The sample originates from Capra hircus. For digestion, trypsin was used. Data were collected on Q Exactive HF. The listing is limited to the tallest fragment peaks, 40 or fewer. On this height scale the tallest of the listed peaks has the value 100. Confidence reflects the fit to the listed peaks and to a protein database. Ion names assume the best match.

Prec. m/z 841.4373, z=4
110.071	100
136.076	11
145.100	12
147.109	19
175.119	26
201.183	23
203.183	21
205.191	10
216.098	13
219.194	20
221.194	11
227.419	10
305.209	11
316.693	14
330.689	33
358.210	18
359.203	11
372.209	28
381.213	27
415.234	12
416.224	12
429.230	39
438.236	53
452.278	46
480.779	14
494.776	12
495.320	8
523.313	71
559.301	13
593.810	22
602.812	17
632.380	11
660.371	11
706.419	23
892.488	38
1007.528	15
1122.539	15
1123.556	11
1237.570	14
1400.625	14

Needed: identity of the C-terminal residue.
Residue: arginine (R).

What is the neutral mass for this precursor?
A neutral mass of 3361.720 Da follows from (m/z − 1.00728) × 4.

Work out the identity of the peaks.
ion	m/z
H immonium	110.071
Y immonium	136.076
y1	175.119
int TN	216.098
intact tag	305.209
y5-NH3^2+	316.693
b3^2+	330.689
b4-H2O^2+	372.209
b4^2+	381.213
b5-H2O^2+	429.230
b5^2+	438.236
b1	452.278
b6^2+	494.776
a2	495.320
b2	523.313
b7^2+	559.301
b8-H2O^2+	593.810
b8^2+	602.812
a3	632.380
b3	660.371
y6	706.419
y8	892.488
y9	1007.528
y10	1122.539
y17^2+	1123.556
y11	1237.570
y12	1400.625

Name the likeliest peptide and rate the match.
[+304.2054]-FAHTNIESLVNK[+304.2054]YDDDGEGITLFR
Match probability: 99%

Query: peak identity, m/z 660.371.
Identity of m/z 660.371: b3 - the first 3 residues (FAH), charge 1+.

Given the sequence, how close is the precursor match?
Referenced to the computed m/z of 841.4424, the error is -6.0 ppm.

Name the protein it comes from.
Protein disulfide-isomerase (A0A8C2RAB3), residues 184 to 207; the same sequence is also encoded elsewhere (other genes: 2).